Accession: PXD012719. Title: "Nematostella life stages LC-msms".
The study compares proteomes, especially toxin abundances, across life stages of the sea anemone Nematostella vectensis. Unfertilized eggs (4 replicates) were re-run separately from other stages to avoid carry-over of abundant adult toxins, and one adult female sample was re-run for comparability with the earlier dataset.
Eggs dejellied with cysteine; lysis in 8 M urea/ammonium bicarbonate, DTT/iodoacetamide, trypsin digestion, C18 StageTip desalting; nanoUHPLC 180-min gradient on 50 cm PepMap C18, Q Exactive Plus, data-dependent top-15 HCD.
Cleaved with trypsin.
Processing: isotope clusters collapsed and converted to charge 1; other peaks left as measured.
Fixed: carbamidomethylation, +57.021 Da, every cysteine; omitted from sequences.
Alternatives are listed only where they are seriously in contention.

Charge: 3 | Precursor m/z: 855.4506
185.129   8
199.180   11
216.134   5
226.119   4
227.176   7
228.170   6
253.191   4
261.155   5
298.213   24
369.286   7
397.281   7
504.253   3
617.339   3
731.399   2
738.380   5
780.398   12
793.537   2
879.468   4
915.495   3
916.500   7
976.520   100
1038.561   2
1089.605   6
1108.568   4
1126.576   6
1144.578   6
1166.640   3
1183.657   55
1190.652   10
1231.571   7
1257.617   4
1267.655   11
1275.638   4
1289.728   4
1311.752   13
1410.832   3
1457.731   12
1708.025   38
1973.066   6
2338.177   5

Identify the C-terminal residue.
Arginine, i.e. R.

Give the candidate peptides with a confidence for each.
LLSSSDKPQSTMVTLPVYLNQSR [0.99]

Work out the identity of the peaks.
a2 (199.180), PQ internal (226.119), b2 (227.176), y4 (504.253), y5 (617.339), b7 (731.399), b14^2+ (738.380), y6 (780.398), y7 (879.468), y8 (976.520), y9 (1089.605), b11-H2O (1126.576), b11 (1144.578), y10 (1190.652), b12-H2O (1257.617), b12 (1275.638), y11 (1289.728), b14-H2O (1457.731), y21 (2338.177)

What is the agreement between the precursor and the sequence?
With a calculated m/z of 855.4511, the error comes to -0.6 ppm.

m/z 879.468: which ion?
m/z 879.468 is assigned as y7, that is, the last 7 residues (VYLNQSR), charge 1+.

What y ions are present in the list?
y4, y5, y6, y7, y8, y9, y10, y11 and y21.